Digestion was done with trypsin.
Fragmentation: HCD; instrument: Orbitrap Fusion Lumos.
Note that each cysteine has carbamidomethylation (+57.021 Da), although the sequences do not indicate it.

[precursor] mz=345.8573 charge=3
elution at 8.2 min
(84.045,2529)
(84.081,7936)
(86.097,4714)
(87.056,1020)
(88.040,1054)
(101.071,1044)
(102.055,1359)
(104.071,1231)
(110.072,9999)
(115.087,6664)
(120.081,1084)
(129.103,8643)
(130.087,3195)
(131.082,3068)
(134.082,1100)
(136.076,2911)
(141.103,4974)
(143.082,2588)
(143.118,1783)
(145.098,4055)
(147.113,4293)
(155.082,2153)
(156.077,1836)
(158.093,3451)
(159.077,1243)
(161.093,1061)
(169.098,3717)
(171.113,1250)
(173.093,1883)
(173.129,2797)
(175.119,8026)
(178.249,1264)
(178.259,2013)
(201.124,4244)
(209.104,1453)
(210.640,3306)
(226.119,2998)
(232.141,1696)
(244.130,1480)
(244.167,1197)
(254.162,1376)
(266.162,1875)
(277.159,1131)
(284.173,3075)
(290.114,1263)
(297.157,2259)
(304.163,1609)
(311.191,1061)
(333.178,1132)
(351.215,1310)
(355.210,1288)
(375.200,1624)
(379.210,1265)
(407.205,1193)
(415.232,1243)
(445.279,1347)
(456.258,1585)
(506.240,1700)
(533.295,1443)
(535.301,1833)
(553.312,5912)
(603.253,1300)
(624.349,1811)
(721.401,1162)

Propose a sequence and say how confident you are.
* AATAPAPTAHK	99%

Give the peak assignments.
- y1, 147.113
- y2, 284.173
- y3, 355.210
- y4, 456.258
- y5, 553.312
- y5^2, 277.159
- y6, 624.349
- y7, 721.401
- b2, 143.082
- b3, 244.130
- y1-18, 129.103
- y1-17, 130.087
- y2-18, 266.162
- y5-18, 535.301
- y6-17^2, 304.163
- b3-18, 226.119
- b4-18, 297.157
- a2, 115.087
- internal-PTAH, 407.205
- K-17 immonium, 84.081
- H immonium, 110.072